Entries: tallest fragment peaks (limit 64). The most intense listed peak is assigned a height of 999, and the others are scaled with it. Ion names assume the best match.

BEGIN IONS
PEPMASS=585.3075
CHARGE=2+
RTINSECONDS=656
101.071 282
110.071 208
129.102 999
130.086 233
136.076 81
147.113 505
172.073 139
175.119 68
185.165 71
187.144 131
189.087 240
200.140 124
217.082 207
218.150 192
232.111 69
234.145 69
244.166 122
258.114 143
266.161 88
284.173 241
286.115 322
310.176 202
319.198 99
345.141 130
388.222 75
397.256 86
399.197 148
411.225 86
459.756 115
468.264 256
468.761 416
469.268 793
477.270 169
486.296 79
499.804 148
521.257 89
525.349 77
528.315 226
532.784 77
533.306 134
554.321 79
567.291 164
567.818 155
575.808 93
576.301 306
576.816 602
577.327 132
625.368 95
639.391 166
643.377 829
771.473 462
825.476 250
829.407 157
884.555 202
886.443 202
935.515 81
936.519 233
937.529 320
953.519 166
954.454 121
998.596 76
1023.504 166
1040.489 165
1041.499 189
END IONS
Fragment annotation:
m/z 101.07: Q immonium
m/z 110.07: H immonium
m/z 129.10: y1-H2O
m/z 130.09: y1-NH3
m/z 147.11: y1
m/z 189.09: a2
m/z 217.08: b2
m/z 266.16: y2-H2O
m/z 284.17: y2
m/z 345.14: b3
m/z 397.26: y3
m/z 468.76: y7-NH3++
m/z 477.27: y7++
m/z 525.35: y4
m/z 532.78: y8-H2O++
m/z 576.30: prec-H2O++
m/z 639.39: y5
m/z 825.48: y6
m/z 886.44: b7
m/z 1023.50: b8
Likeliest peptide: SEQWNKLHK
Estimated probability: 0.99
Mods: none
Chemical formula: C52H80N16O15
Backbone bonds with an ion: 7 of 8
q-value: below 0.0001
Source protein: Carbohydrate binding family 6 (Celly_3114, F0RDX6)
Species: Cellulophaga lytica
Precursor neutral mass: 1168.600 Da
Probably co-isolated: NGNIKPNLTAK, 2+, precursor 585.34. Ions: b2 172.07, y2 218.15, b3 286.12, y3 319.20, b4 399.20, y6 643.38, y7 771.47, y8 884.56, y9 998.60

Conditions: Species in the dataset: Cellulophaga lytica and Pseudosulfitobacter pseudonitzschiae. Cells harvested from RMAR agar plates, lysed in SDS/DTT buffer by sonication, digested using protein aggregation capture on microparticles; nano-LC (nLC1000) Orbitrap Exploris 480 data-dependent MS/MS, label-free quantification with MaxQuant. The sample: material: cells from agar colonies; medium: RMAR agar (1.2% agar). The digestion used trypsin. Recorded with HCD fragmentation (instrument: Orbitrap Exploris 480).